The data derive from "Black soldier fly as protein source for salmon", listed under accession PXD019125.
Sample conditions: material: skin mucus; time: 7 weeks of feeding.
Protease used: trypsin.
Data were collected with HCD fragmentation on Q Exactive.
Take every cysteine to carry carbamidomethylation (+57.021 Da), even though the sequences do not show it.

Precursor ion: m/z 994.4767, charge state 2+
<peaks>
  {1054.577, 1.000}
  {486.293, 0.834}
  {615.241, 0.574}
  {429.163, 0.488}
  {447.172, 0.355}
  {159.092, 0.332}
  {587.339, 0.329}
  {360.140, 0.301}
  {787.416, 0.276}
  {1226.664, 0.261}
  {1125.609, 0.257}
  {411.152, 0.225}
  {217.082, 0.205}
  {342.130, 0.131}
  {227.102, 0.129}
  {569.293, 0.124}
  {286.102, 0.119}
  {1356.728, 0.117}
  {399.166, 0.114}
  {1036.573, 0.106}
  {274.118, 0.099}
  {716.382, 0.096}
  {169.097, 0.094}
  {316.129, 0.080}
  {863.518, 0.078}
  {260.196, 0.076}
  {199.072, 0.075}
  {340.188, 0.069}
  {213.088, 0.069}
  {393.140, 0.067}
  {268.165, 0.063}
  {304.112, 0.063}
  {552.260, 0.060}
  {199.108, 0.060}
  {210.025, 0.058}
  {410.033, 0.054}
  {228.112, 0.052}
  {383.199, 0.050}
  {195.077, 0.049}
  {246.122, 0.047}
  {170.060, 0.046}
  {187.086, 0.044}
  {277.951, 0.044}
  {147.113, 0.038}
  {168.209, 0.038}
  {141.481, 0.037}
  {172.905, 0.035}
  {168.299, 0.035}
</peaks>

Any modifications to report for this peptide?
Yes. Modification list: acetylation on the N-terminus.

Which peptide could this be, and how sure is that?
[Acetyl]-TSESWETAPAVAETPEIK, probability 0.99

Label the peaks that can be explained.
- 147.113: y1
- 260.196: y2
- 486.293: y4
- 587.339: y5
- 716.382: y6
- 787.416: y7
- 1054.577: y10
- 1125.609: y11
- 1226.664: y12
- 360.140: b3
- 447.172: b4
- 1036.573: y10-H2O
- 213.088: b2-H2O
- 342.130: b3-H2O
- 429.163: b4-H2O
- 615.241: b5-H2O
- 169.097: AP internal
- 199.072: SE-H2O internal
- 199.108: TP internal
- 217.082: SE internal
- 227.102: PE internal
- 246.122: SW-CO internal
- 268.165: PAV internal
- 274.118: SW internal
- 286.102: SES-H2O internal
- 304.112: SES internal
- 316.129: WE internal
- 340.188: PEI internal
- 569.293: PAVAET internal
- 159.092: immonium W

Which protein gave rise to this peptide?
Small ribosomal subunit protein uS7 (LOC106570065, A0A1S3M391), residues 147 to 164; number of other genes with the same peptide: 1.

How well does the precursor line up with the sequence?
Calculated m/z 994.4784 implies an error of -1.7 ppm.

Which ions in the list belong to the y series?
y1, y2, y4, y5, y6, y7, y10, y11 and y12.